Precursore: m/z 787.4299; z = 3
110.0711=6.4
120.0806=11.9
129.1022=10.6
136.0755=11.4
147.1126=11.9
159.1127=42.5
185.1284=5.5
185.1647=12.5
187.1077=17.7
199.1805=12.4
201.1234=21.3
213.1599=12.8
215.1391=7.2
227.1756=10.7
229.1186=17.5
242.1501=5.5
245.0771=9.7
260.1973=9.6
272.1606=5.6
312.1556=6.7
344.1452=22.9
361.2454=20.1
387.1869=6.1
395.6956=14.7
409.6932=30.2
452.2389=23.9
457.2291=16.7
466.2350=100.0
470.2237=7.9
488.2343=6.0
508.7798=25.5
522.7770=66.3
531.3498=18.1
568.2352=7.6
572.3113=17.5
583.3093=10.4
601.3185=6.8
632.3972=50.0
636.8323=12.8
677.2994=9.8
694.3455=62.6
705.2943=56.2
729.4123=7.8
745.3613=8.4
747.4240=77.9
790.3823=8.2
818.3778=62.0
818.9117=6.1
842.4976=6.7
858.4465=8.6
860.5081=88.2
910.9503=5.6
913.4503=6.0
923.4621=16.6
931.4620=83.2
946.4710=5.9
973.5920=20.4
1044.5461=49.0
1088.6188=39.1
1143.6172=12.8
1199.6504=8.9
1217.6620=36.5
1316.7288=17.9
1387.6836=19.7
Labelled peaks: 466.2350 is b8 2+ | 860.5081 is y8 | 931.4620 is b8 | 747.4240 is y7 | 522.7770 is b9 2+ | 694.3455 is b12 2+ | 818.3778 is b7 | 705.2943 is b6 | 632.3972 is y6 | 1044.5461 is b9 | 159.1127 is a2 | 1088.6188 is y10 | 1217.6620 is y11 | 409.6932 is b7 2+ | 344.1452 is b6-H2O 2+ | 201.1234 is int(VE-CO) | 973.5920 is y9 | 361.2454 is y3 | 1387.6836 is b12 | 531.3498 is y5 | 1316.7288 is y12 | 187.1077 is b2 | 572.3113 is b10 2+ | 229.1186 is int(VE) | 457.2291 is b8-H2O 2+ | 213.1599 is int(IV) | 1143.6172 is b10 | 636.8323 is b11 2+ | 185.1647 is int(IV-CO) | 199.1805 is int(IL-CO) | 147.1126 is y1 | 227.1756 is int(IL) | 129.1022 is y1-H2O | 677.2994 is a6 | 245.0771 is int(ED) | 260.1973 is y2 | 1199.6504 is y11-H2O | 790.3823 is a7 | 729.4123 is y7-H2O | 568.2352 is b5 | 215.1391 is int(LT) | 842.4976 is y8-H2O | 110.0711 is H immonium | 387.1869 is int(IDTG) | 913.4503 is b8-H2O | 272.1606 is int(TGL)
ID: SVEDHHILIVEDIIDTGLTLK
Reliability: 0.99
Matched intensity: 87%
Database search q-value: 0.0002
Observed mass: 2359.268 Da

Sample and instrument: Proteolysis was carried out with trypsin. Mass spectrometer: Orbitrap Exploris 480. Fragmentation method: HCD.